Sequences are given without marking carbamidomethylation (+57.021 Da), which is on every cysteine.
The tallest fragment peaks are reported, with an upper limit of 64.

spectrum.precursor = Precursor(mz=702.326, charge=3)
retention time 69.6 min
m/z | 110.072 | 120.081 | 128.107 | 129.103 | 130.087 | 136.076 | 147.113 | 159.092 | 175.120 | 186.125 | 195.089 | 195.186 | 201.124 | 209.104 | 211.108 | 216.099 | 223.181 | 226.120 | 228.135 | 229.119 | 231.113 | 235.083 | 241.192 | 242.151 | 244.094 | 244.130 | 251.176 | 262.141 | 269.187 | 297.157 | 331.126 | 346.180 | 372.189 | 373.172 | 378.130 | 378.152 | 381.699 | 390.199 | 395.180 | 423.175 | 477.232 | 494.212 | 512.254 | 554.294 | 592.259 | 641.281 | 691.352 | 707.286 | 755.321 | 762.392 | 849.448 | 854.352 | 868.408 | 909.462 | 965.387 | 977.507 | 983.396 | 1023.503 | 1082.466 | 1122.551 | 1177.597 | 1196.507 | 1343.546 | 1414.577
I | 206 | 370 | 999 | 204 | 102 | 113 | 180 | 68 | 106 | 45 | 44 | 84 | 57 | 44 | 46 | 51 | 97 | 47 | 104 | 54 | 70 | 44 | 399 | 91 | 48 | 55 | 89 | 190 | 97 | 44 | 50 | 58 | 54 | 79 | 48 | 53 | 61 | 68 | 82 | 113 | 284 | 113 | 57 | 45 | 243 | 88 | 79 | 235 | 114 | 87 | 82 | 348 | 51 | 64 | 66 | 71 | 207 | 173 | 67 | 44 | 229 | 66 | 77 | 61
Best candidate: (+42.01)-ILNNGHAFNVEFDDSQDK
Assignment confidence: confident, 99%
Next best: nothing close
PTMs: acetylation on the N-terminus | Molecular formula: C91H133N25O33 | Theoretical neutral mass: 2103.9498 Da | Intensity explained: 76% | Species: Homo sapiens | Neutral mass: 2103.956 Da
Identified fragments: [(110.072, "imm(H)"), (120.081, "imm(F)"), (128.107, "a1"), (129.103, "y1-H2O"), (130.087, "y1-NH3"), (147.113, "y1"), (195.089, "int(GH)"), (201.124, "int(VE-CO)"), (209.104, "int(HA)"), (211.108, "int(VE-H2O)"), (216.099, "int(SQ)"), (228.135, "int(LN)"), (229.119, "int(VE)"), (241.192, "a2"), (244.094, "int(QD)"), (244.130, "y2-H2O"), (251.176, "b2-H2O"), (262.141, "y2"), (269.187, "b2"), (331.126, "int(DSQ)"), (346.180, "b6++"), (372.189, "y3-H2O"), (373.172, "y3-NH3"), (378.130, "int(FDD)"), (381.699, "b7++"), (390.199, "y3"), (423.175, "int(NNGH)"), (477.232, "y4"), (512.254, "b9++"), (554.294, "b5"), (592.259, "y5"), (691.352, "b6"), (707.286, "y6"), (762.392, "b7"), (854.352, "y7"), (909.462, "b8"), (965.387, "y8-H2O"), (983.396, "y8"), (1023.503, "b9"), (1082.466, "y9"), (1196.507, "y10")]

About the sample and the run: Species of origin: Homo sapiens. The sample: clinical group: histologically normal; time: adult; material: retina; extract: SDS-PAGE gel protein fractionation; method: gel fractionation, LTQ Orbitrap Elite; fraction: 18. The peptides result from digestion with trypsin. These are HCD spectra.